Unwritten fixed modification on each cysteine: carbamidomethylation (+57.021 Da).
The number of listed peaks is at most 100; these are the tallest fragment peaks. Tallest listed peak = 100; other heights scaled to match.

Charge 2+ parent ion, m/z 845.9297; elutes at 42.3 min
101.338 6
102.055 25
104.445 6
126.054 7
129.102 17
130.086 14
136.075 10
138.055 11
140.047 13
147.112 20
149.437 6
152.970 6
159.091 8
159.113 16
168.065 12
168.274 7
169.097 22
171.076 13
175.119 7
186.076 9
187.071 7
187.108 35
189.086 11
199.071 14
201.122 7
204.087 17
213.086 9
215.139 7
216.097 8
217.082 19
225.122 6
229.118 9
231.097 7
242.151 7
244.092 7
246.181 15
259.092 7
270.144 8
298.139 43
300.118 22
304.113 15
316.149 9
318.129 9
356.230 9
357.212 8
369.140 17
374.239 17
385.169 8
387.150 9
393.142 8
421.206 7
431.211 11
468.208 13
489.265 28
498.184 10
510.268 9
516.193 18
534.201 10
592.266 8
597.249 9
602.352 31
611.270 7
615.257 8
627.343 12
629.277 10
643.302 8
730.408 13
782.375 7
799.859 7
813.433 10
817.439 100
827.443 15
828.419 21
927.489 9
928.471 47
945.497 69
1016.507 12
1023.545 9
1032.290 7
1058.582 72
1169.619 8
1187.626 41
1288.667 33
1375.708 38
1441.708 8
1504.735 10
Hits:
- VSESTELQSQLDQVK [99%]
Molecular formula: C70H119N19O29; Backbone bonds with an ion: 13 of 14; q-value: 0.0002; Protein: CAP-Gly domain-containing linker protein 1-like (LOC116296118, A0A6P8I5A1); Position in protein: 1150-1164; Precursor neutral mass: 1689.845 Da; Stretches of unproven order: V1-S2
Ions assigned: 102.055 -> imm. E | 129.102 -> y1-H2O | 130.086 -> y1-NH3 | 147.112 -> y1 | 159.113 -> a2 | 169.097 -> b2-H2O | 171.076 -> internal ST-H2O | 187.108 -> b2 | 189.086 -> internal ST | 199.071 -> internal SE-H2O | 201.122 -> internal LD-CO | 213.086 -> internal TE-H2O | 216.097 -> internal QS | 217.082 -> internal SE | 229.118 -> internal LD | 231.097 -> internal TE | 242.151 -> internal LQ | 244.092 -> internal DQ | 246.181 -> y2 | 298.139 -> b3-H2O | 300.118 -> internal EST-H2O | 304.113 -> internal SES | 316.149 -> b3 | 318.129 -> internal EST | 356.230 -> y3-H2O | 357.212 -> y3-NH3 | 374.239 -> y3 | 385.169 -> b4-H2O | 431.211 -> internal STEL | 489.265 -> y4 | 602.352 -> y5 | 615.257 -> b6-H2O | 730.408 -> y6 | 817.439 -> y7 | 927.489 -> y8-H2O | 928.471 -> y8-NH3 | 945.497 -> y8 | 1058.582 -> y9 | 1169.619 -> y10-H2O | 1187.626 -> y10 | 1288.667 -> y11 | 1375.708 -> y12 | 1504.735 -> y13

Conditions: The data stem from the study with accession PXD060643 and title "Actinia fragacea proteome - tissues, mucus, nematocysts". Organism: Actinia fragacea. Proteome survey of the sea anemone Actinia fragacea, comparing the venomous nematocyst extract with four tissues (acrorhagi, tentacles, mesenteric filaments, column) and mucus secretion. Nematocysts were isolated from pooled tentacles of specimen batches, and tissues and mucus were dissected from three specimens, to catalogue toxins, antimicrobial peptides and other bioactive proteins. Enzymatic digestion was performed using trypsin. The spectra were recorded on Q Exactive HF.